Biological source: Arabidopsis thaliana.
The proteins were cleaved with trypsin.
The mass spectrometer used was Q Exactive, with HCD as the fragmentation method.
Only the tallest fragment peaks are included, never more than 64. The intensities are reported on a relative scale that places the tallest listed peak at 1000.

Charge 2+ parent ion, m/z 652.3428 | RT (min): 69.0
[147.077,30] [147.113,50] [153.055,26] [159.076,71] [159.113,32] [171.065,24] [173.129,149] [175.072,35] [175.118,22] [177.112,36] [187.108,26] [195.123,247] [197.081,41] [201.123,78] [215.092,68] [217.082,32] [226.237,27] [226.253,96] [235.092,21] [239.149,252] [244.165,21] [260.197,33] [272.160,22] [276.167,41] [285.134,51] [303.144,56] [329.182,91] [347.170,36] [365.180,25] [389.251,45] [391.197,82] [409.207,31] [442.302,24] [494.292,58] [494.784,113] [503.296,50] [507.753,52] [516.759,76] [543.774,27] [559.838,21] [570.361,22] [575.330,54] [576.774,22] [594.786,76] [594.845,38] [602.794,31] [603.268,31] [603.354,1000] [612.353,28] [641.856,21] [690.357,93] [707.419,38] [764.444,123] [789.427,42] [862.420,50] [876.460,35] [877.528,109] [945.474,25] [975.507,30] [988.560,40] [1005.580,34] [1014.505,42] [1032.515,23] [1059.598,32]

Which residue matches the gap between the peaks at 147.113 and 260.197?
For a gap of 113.084, the match is leucine or isoleucine (L/I), with residue mass 113.084.

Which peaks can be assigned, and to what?
- y1, 147.113
- y2, 260.197
- y7, 862.420
- y8, 975.507
- b2, 201.123
- b3, 329.182
- y4-98, 442.302
- y5-98, 570.361
- y6-98, 707.419
- y7-98, 764.444
- y8-98, 877.528
- y9-98, 1005.580
- y9-98^2, 503.296
- y9-17^2, 543.774
- y10-98^2, 559.838
- b10-98, 1059.598
- a2, 173.129
- p-98^2, 603.354

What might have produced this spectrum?
1. SLQLGHQLS(ph)LK - 99%

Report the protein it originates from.
IQ domain-containing protein IQM3 (IQM3, Q9LFA4), residues 400 to 410.

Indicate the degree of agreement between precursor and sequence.
The m/z should be 652.3421 in theory, so the error is +1.0 ppm.

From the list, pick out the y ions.
y1, y2, y7 and y8.